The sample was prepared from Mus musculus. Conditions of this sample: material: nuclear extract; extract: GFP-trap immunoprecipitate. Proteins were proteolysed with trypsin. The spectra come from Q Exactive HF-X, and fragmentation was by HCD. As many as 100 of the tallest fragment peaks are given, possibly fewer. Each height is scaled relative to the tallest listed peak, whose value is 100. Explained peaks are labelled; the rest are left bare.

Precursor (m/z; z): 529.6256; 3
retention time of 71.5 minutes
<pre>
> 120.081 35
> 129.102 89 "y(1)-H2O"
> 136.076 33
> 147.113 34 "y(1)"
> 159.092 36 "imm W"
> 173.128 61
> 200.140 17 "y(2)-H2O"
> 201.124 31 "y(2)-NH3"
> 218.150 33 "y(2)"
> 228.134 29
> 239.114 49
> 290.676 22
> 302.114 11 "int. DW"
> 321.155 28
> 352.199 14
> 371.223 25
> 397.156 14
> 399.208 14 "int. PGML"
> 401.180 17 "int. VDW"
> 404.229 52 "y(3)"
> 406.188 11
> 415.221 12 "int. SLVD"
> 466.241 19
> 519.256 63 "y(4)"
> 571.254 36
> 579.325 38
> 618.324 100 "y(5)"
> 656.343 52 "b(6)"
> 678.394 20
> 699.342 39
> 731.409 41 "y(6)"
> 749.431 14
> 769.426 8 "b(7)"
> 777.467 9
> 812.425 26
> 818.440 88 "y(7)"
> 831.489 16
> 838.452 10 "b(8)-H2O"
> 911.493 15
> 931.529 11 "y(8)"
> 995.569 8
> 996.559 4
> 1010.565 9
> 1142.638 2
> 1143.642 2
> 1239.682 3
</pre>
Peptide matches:
* LKEPGMLSLVDWAK (99%)
Modified residues: none
Formula: C73H119N17O20S
Monoisotopic mass: 1585.8538 Da
Error: +0.7 ppm
Bond coverage: 8 of 13
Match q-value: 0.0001
Observed mass: 1585.855 Da
Residues the ladder does not order: L1-M6